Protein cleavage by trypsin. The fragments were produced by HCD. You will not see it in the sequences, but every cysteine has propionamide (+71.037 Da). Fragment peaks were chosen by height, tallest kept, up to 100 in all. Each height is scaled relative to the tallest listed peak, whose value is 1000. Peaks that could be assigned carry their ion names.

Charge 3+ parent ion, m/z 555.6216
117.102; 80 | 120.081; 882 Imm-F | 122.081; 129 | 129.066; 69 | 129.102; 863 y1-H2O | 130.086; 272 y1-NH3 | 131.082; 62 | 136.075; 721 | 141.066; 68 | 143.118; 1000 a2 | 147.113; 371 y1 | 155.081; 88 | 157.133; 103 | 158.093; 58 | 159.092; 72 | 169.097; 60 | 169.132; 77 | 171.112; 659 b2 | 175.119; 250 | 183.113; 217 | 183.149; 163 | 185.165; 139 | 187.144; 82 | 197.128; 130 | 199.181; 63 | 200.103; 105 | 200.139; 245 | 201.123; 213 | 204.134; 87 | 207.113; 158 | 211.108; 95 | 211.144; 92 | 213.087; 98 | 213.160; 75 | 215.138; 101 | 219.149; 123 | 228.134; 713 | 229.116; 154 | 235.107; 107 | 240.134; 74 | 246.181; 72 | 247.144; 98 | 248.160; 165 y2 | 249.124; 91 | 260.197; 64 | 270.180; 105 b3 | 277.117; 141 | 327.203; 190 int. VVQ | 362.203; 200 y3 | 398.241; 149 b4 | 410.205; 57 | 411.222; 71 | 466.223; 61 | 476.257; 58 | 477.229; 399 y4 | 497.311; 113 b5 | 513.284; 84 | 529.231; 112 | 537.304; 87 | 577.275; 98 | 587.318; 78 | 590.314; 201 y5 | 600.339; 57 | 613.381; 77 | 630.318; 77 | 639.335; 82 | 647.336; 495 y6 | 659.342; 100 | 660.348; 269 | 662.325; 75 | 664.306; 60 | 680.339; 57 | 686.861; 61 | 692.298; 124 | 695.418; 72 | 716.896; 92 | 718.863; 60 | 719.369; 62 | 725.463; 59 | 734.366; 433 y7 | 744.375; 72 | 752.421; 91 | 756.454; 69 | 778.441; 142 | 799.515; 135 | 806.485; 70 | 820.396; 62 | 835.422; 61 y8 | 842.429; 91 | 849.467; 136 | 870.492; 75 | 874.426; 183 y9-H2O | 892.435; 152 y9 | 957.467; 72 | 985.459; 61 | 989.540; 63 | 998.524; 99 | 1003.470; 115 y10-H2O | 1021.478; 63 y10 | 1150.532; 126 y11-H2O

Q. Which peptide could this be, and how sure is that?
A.
* AVVQVFEGTSGIDNTK | firm, 99%

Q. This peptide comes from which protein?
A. ATPase F1/V1/A1 complex alpha/beta subunit N-terminal domain-containing protein (PANT1444_LOCUS3518, A0A7S0HCX8, Phaeocystis antarctica), residues 76 to 91.